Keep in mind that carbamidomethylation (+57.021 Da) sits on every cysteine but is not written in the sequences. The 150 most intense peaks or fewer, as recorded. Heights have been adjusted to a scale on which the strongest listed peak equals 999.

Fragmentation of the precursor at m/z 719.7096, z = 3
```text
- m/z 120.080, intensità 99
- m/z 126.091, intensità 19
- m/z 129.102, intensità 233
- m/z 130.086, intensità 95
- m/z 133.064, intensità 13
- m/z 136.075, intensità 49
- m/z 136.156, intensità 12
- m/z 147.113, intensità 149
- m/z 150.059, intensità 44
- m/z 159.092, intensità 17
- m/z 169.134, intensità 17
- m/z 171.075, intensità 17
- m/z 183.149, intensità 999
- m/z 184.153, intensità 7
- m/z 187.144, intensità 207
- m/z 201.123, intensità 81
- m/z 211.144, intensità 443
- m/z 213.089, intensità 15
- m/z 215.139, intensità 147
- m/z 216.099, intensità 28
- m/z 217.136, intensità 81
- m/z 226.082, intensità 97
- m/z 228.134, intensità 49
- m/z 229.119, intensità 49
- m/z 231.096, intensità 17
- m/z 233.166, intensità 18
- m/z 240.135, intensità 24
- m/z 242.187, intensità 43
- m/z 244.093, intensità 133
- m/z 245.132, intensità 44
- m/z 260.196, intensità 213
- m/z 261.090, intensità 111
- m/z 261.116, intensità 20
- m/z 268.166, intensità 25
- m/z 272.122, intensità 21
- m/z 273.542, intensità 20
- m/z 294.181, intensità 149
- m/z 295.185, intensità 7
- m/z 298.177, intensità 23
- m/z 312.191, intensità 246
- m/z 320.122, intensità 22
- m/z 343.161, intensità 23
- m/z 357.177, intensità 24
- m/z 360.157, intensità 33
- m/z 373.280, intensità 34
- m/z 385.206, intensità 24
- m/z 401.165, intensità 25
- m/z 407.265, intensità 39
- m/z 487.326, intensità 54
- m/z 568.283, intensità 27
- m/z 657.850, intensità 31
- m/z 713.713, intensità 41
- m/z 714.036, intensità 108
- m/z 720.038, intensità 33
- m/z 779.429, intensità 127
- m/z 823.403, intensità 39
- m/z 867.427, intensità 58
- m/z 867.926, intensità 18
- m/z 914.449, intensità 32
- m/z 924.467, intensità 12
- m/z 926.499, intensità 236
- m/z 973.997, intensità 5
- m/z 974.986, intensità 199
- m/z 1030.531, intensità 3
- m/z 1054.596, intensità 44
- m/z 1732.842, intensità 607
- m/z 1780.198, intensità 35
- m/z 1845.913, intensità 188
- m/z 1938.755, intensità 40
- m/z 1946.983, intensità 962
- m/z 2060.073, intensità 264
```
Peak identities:
147.113 y_1
260.196 y_2
373.280 y_3
187.144 y_3^2
487.326 y_4
779.429 y_6
926.499 y_7
1054.596 y_8
657.850 y_10^2
823.403 y_13^2
1732.842 y_14
1845.913 y_15
1946.983 y_16
973.997 y_16^2
2060.073 y_17
1030.531 y_17^2
211.144 b_2
312.191 b_3
129.102 y_1-18
130.086 y_1-17
242.187 y_2-18
294.181 b_3-18
407.265 b_4-18
183.149 a_2
713.713 p-18^3
714.036 p-17^3
201.123 IS internal
213.089 TE-18 internal
215.139 LT internal
216.099 EN-28 internal
226.082 EN-18 internal
228.134 NI internal
231.096 TE internal
244.093 EN internal
261.090 EM internal
357.177 ENI internal
120.080 immonium F
136.075 immonium Y
184.153 a_2 isotope
295.185 b_3-18 isotope
Shortlist: {"PLTISTTEMEKFYENILK": 0.99}
Monoisotopic mass: 2156.1075 Da; Precursor error: -0.2 ppm; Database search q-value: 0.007; Source protein: Merozoite surface protein 1 (MSP1, Q8I0U8); Protein positions: 991-1008; Species: Plasmodium falciparum; Precursor neutral mass: 2156.107 Da; Termini: one end was not made by the enzyme; Residues the ladder does not order: T6-E8, M9-E10, Y13-E14

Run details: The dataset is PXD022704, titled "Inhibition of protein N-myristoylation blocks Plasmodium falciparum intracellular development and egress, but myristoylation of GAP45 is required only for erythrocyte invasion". Sample from Plasmodium falciparum 3D7. Saponin-lysed parasites; YnMyr-labelled proteins clicked to AzTB biotin, neutravidin-enriched, reduced, alkylated, on-bead trypsin digested, StageTip desalted; nanoLC C18 50 cm, Q Exactive DDA HCD, label-free quantification. Sample conditions: strain: 3D7; material: schizont-stage parasites (saponin-lysed infected erythrocytes); treatment: vehicle (DMSO); time: 11 hours labelling, 34 to 45 hours post-invasion; medium: RPMI 1640 with Albumax II; extract: YnMyr-labelled proteins, neutravidin enriched. The protease used was trypsin. The peptides were measured on Q Exactive.